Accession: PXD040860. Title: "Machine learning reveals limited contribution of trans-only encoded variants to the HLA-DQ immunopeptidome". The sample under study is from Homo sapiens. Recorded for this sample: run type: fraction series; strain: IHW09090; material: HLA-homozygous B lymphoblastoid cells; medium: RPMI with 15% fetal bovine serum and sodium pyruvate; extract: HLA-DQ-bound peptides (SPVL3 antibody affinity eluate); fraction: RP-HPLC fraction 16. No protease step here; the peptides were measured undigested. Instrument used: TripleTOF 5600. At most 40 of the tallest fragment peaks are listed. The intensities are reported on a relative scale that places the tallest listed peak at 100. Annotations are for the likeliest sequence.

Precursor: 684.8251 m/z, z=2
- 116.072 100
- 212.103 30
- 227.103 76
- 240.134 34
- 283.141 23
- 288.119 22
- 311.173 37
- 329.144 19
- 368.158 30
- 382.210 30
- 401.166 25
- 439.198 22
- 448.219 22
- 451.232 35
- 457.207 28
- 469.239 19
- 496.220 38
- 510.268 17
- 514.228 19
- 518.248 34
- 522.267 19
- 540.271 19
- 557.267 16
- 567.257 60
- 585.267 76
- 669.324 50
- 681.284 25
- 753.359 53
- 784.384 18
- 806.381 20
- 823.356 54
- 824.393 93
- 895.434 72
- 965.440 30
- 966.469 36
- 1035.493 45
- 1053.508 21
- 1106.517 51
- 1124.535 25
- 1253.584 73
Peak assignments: 116.072 y1, 227.103 y2-H2O, 240.134 int. APA, 288.119 int. SAE, 311.173 int. APAA, 329.144 b4, 368.158 b5-H2O, 382.210 int. PAAAA, 439.198 b6-H2O, 457.207 b6, 496.220 b7-H2O, 514.228 b7, 557.267 a8, 567.257 b8-H2O, 585.267 b8, 669.324 y8-H2O, 753.359 b10, 784.384 y9, 806.381 b11-H2O, 824.393 b11, 895.434 b12, 966.469 b13, 1035.493 b14-H2O, 1053.508 b14, 1106.517 b15-H2O, 1124.535 b15, 1253.584 b16
ID: AGAEGAGAPAAAASAEP (confidence 0.99)
Molecular formula: C56H89N17O23 | Calculated mass: 1367.6317 Da | Precursor error: +2.9 ppm | Matched intensity: 77% | Bonds covered: 11 of 16 | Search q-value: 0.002 | Protein match: Ubiquilin-1 (UBQLN1, Q9UMX0) | Order not fixed by the main ion series: A1-E4, G5-A6, P9-A10